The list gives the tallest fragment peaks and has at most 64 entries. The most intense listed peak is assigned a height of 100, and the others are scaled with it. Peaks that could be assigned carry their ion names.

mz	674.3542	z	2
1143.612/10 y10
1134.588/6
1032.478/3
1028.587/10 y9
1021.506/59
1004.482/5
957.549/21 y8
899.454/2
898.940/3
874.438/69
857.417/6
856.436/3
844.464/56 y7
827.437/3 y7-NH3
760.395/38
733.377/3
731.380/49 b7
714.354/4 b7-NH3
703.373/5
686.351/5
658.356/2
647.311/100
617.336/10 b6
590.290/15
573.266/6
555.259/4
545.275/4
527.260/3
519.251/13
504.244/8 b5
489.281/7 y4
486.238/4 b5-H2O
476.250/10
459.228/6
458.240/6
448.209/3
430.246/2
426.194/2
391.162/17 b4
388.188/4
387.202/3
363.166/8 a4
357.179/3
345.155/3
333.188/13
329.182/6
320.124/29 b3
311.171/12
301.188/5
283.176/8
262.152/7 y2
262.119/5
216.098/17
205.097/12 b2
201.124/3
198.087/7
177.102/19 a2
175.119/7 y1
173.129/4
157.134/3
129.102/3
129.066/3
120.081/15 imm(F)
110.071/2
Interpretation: GFDALINQNLSR
Conf.: very strong, 99%
Close rivals: none in contention
Mods: none; Chemical formula: C58H94N18O19; Share of listed intensity explained: 38%; Cleavages seen: 9 of 11; Source protein: ParB-like partition protein (Amuc_0133, B2ULT3); Taxon: Akkermansia muciniphila
Probably mixed in: GASLFNLGAADASR/2 at m/z 675.34, with b2 129.066, b3 216.098, b4 329.182, y3 333.188, b5 476.250, y5 519.251, b6 590.290, y7 647.311, b8 760.395, y9 874.438, y10 1021.506, y11 1134.588

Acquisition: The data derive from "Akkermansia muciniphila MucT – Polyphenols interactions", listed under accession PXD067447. The sample comes from Akkermansia muciniphila ATCC BAA-835. Proteolysis: trypsin. The instrument was Orbitrap Exploris 480, and the fragmentation method was HCD.